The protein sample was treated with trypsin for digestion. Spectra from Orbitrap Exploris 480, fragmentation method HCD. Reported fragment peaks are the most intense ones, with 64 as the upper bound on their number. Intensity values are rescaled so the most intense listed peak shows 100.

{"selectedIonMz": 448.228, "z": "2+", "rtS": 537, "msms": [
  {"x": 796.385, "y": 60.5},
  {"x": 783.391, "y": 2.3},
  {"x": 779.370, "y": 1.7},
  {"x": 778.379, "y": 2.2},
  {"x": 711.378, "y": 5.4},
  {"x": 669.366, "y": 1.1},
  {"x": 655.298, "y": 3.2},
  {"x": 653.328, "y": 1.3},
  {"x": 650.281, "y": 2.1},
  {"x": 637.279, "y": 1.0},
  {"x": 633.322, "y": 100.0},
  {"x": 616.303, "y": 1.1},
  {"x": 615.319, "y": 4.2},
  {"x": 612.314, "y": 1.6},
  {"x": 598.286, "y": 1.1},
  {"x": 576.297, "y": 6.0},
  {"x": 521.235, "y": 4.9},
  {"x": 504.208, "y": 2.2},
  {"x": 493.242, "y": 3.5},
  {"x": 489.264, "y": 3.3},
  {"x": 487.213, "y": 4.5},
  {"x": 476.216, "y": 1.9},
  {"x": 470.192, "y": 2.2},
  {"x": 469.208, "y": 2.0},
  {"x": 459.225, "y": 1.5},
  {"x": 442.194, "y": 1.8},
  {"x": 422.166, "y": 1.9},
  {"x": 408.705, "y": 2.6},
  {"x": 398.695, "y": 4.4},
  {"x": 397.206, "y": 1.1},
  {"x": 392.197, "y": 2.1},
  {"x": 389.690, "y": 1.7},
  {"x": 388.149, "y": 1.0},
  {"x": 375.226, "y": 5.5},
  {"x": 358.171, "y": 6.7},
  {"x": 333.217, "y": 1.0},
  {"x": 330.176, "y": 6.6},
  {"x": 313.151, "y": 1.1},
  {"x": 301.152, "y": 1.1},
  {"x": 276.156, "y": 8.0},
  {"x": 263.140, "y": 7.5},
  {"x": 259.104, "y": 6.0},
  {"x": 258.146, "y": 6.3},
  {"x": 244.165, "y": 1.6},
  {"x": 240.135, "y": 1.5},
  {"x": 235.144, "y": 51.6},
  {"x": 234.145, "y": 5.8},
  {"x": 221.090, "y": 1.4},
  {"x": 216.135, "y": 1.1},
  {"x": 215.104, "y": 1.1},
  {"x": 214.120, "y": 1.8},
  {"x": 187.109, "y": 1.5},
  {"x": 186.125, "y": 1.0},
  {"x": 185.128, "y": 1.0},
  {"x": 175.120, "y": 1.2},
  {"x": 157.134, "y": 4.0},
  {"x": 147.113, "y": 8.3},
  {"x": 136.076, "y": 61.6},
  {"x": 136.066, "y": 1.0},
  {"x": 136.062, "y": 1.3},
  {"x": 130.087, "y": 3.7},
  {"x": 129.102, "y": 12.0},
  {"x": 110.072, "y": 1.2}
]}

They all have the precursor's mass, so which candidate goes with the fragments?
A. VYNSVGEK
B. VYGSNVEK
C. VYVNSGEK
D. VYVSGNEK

B, VYGSNVEK. Match counts for b and y ions: 6 for A, 10 for B, 6 for C and 6 for D.

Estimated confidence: 0.90
Fragment ions: 129.102 (y1-H2O); 130.087 (y1-NH3); 136.076 (imm Y); 147.113 (y1); 186.125 (int. NV-CO); 214.120 (int. NV); 221.090 (int. YG); 235.144 (a2); 258.146 (y2-H2O); 259.104 (int. GSN); 263.140 (b2); 276.156 (y2); 301.152 (int. SNV); 358.171 (int. GSNV); 375.226 (y3); 389.690 (y7-H2O²⁺); 398.695 (y7²⁺); 422.166 (int. YGSN); 489.264 (y4); 493.242 (a5); 504.208 (b5-NH3); 521.235 (b5); 576.297 (y5); 615.319 (y6-H2O); 616.303 (y6-NH3); 633.322 (y6); 778.379 (y7-H2O); 796.385 (y7)